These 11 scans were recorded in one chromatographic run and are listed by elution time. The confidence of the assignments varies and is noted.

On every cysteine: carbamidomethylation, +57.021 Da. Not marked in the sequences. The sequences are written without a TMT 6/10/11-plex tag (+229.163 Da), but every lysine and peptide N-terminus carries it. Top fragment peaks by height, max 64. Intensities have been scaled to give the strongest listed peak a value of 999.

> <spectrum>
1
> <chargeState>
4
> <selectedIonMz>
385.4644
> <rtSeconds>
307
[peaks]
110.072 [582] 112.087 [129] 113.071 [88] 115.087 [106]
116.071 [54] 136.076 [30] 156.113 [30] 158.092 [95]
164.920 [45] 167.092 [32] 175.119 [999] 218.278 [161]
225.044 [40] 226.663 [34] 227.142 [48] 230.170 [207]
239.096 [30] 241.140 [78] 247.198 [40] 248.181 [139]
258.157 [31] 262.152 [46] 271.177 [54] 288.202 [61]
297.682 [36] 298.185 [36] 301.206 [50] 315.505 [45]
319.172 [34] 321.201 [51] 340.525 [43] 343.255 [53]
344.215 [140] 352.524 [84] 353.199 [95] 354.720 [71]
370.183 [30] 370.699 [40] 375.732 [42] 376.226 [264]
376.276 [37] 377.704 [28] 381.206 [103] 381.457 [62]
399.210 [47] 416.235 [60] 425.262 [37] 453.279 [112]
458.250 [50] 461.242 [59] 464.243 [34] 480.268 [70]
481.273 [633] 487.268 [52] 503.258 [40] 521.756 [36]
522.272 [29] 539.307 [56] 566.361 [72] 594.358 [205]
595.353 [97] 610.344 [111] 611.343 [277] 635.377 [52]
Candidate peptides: unassigned

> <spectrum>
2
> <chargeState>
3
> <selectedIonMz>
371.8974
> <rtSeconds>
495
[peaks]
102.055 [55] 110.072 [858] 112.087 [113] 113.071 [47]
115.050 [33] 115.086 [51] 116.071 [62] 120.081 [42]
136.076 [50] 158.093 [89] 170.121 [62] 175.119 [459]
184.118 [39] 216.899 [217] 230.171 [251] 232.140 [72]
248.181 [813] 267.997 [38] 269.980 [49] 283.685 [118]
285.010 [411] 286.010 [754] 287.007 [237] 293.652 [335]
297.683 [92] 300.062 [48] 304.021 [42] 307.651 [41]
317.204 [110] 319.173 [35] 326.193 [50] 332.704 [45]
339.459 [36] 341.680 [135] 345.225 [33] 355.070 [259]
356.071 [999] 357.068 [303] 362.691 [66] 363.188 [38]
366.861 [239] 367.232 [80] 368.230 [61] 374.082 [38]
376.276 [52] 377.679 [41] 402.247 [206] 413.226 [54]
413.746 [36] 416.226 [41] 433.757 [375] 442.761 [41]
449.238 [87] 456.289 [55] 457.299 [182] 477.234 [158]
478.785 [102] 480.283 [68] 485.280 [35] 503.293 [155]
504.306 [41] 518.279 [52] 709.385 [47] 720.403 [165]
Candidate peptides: unidentified

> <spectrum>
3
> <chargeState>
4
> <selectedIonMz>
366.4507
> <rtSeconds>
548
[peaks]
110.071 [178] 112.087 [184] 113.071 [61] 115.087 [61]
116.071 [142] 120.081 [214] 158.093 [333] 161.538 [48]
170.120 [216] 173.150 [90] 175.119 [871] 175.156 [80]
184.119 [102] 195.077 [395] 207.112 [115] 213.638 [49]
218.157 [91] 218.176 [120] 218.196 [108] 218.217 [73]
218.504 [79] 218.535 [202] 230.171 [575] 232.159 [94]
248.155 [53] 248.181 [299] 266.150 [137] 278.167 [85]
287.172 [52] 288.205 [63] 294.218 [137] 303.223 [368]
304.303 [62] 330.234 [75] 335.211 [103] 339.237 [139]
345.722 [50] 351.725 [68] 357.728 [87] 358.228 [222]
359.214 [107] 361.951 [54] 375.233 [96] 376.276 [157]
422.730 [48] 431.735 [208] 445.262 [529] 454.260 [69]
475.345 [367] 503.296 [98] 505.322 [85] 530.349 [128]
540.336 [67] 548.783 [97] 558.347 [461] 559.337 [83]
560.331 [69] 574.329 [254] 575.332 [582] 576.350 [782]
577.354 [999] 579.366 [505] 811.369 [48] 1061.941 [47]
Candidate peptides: no reliable match

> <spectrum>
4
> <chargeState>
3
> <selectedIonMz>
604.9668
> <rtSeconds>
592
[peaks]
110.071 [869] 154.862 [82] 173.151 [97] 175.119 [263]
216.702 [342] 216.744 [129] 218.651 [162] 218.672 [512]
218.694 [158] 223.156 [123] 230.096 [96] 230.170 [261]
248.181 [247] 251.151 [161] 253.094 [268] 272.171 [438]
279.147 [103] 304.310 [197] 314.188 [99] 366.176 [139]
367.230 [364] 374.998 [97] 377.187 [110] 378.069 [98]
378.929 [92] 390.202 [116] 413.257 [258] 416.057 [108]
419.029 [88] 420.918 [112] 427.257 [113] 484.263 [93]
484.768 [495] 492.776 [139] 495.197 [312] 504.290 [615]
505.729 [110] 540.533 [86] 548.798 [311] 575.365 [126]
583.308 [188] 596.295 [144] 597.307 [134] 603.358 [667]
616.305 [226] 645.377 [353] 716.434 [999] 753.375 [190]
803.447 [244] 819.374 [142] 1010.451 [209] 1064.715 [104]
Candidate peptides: {"ATATAASPCHSQEPR": "75%"}
Assigned peaks:
m/z 110.07: H immonium
m/z 175.12: y1
m/z 230.17: cleaved tag
m/z 272.17: y2
m/z 377.19: y6^2+
m/z 505.73: y8^2+
m/z 616.31: y5
m/z 645.38: b5
m/z 803.45: b7
m/z 1010.45: y8

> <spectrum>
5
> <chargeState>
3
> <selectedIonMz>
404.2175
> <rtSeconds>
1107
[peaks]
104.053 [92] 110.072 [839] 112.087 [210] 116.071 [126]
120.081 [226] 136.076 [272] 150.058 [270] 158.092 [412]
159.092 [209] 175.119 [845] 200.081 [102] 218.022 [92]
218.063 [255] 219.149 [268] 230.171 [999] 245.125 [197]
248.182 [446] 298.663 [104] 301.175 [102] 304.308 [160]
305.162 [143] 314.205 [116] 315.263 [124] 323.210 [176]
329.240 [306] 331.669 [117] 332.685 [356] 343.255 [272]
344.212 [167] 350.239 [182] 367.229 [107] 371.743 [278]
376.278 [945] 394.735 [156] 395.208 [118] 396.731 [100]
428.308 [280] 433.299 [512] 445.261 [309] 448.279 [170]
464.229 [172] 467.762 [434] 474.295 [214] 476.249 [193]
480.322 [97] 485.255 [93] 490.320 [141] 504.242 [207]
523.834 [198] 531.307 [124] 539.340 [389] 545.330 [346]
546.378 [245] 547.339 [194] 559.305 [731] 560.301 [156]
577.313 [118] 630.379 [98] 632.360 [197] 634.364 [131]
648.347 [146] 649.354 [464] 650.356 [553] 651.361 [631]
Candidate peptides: unknown

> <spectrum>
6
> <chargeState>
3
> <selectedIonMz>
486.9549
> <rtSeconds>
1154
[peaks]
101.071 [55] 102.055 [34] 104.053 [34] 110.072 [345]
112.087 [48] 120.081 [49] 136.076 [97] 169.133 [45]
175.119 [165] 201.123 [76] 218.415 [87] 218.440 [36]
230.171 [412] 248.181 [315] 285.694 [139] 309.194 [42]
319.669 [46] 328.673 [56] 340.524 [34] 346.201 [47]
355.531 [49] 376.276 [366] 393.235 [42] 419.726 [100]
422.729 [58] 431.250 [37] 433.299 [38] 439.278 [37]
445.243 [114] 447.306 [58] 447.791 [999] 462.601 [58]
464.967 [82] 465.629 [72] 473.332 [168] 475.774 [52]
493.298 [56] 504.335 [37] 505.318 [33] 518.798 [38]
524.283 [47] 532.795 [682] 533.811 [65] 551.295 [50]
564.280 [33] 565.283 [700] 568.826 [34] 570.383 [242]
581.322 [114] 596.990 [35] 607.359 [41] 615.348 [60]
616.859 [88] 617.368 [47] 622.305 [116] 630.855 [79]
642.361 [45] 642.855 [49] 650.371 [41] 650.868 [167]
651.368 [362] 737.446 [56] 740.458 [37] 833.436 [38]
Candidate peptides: none found

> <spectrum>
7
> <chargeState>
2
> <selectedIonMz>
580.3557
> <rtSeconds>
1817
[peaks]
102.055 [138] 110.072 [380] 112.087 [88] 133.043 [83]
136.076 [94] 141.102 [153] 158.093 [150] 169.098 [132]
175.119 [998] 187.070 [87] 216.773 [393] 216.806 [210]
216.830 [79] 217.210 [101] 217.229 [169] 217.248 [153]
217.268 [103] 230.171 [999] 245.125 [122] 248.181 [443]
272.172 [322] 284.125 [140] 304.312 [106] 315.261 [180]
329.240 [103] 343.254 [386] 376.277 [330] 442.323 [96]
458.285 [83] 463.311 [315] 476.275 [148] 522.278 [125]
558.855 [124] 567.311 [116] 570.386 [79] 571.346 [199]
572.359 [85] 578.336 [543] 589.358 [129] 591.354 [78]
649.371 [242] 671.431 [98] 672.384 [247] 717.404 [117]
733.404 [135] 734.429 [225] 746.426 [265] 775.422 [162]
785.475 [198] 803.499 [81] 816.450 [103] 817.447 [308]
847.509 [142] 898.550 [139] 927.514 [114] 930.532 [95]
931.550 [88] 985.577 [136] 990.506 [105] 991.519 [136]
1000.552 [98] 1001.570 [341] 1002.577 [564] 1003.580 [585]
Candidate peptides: {"LSQNLISR": "65%"}
Assigned peaks:
m/z 112.09: R-17 immonium
m/z 158.09: y1-17
m/z 175.12: y1
m/z 230.17: cleaved tag
m/z 245.13: y2-17
m/z 315.26: a1
m/z 343.25: b1
m/z 571.35: parent-18^2+
m/z 672.38: b4
m/z 785.48: b5
m/z 817.45: y7
m/z 898.55: b6
m/z 985.58: b7

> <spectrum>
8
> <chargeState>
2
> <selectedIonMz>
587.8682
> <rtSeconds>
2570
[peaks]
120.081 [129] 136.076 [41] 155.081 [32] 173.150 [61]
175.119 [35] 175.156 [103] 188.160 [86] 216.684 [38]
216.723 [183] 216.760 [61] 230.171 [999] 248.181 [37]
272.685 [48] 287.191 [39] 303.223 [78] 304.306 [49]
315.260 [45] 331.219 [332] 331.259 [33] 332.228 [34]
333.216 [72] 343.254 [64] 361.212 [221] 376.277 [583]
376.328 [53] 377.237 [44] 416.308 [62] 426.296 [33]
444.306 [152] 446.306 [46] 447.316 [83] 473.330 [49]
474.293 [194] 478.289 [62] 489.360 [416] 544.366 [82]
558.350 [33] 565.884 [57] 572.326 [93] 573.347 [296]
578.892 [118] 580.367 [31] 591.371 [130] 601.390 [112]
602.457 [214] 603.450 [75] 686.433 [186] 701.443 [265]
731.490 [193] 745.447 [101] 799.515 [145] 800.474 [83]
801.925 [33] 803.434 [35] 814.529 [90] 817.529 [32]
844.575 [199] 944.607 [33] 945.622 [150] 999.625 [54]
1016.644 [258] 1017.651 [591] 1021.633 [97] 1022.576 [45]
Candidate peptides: {"MLSAVLRR": "35%"}
Assigned peaks:
m/z 175.12: y1
m/z 230.17: cleaved tag
m/z 331.22: y2
m/z 333.22: a1
m/z 361.21: b1
m/z 426.30: y3-18
m/z 444.31: y3
m/z 446.31: a2
m/z 474.29: b2
m/z 701.44: y6
m/z 814.53: y7
Looks chimeric with: FTLPGPSTEGPAK (3+, m/z 587.34): y1 376.28, y2 447.32, b2 478.29, y3 544.37, b3 591.37, y4 601.39, b5 745.45

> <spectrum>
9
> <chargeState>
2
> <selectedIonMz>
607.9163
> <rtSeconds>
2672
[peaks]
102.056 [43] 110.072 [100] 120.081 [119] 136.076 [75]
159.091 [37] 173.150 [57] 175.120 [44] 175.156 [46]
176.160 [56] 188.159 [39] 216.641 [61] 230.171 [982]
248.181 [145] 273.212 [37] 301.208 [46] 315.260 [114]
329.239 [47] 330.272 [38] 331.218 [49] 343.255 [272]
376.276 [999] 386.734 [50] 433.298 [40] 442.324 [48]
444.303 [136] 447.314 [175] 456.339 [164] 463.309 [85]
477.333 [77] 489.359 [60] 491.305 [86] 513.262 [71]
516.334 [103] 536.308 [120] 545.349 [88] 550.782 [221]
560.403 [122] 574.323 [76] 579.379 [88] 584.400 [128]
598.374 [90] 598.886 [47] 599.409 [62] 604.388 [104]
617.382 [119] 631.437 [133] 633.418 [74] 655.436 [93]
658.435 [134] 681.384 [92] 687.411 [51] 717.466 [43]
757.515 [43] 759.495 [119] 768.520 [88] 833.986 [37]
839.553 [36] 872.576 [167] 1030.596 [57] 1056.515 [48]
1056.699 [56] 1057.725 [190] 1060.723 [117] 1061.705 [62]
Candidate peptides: {"LLQAIAK": "85%"}
Mods: only the fixed ones | Share of listed intensity explained: 49% | Bond coverage: 6 of 6 | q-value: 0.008
Assigned peaks:
m/z 230.17: cleaved tag
m/z 315.26: a1
m/z 343.26: b1
m/z 376.28: y1
m/z 447.31: y2
m/z 456.34: b2
m/z 560.40: y3
m/z 584.40: b3
m/z 599.41: parent-17^2+
m/z 631.44: y4
m/z 655.44: b4
m/z 759.50: y5
m/z 768.52: b5
m/z 839.55: b6
m/z 872.58: y6
Looks chimeric with: TLTIVDTGIGM(+15.99)TK (3+, m/z 608.69): b2 444.30, b3 545.35, b4 658.44, y4 681.38, b8 1030.60

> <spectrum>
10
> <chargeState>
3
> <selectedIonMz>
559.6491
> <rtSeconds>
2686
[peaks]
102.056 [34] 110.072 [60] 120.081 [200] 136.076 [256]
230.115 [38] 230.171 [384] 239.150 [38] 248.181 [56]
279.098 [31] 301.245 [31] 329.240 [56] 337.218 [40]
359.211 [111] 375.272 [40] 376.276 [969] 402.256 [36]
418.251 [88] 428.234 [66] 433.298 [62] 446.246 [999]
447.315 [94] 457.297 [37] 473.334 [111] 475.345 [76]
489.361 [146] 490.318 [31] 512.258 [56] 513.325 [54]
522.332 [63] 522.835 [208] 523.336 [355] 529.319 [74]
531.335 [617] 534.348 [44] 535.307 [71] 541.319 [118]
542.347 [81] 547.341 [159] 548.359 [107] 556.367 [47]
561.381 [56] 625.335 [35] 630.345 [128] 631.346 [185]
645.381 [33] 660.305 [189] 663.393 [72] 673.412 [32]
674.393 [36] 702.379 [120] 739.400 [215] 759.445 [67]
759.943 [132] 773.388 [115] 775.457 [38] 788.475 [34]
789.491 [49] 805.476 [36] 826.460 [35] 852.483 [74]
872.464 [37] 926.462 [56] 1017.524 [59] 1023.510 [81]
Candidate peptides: {"ATWNLSDIGNK": "75%"}
Assigned peaks:
m/z 230.17: cleaved tag
m/z 376.28: y1
m/z 402.26: b2
m/z 490.32: y2
m/z 547.34: y3
m/z 702.38: b4
m/z 775.46: y5
m/z 1017.52: b7

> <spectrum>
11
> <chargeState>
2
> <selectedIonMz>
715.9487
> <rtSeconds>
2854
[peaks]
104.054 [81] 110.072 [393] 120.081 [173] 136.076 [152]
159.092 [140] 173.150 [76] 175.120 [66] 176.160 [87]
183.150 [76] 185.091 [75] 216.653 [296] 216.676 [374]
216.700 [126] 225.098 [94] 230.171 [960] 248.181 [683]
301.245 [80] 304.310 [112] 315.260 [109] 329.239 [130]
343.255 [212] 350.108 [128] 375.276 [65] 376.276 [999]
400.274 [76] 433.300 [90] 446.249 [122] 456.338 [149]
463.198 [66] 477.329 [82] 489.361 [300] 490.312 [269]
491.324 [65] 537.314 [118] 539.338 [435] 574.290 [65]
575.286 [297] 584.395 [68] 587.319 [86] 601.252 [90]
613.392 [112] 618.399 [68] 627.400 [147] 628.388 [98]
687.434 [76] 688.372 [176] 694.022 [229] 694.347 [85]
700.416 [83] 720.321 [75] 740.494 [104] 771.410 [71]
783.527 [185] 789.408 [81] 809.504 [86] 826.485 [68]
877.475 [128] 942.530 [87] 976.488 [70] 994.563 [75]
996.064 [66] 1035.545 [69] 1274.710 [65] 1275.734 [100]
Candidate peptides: unknown

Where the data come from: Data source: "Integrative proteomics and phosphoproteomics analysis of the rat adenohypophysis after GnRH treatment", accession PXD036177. This one is from Rattus norvegicus. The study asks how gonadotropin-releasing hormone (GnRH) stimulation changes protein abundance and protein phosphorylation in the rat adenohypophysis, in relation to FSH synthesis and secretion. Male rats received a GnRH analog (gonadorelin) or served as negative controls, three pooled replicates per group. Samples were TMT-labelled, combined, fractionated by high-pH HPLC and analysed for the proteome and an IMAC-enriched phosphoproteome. Adenohypophysis lysed in 8 M urea, reduced, alkylated, trypsin digested, TMT labelled, high-pH reverse-phase fractionated, IMAC phosphopeptide enrichment; EASY-nLC 1200 nanoLC coupled to Q Exactive HF-X, DDA, MaxQuant. Protein digestion was performed with trypsin. For these spectra the fragmentation method was HCD.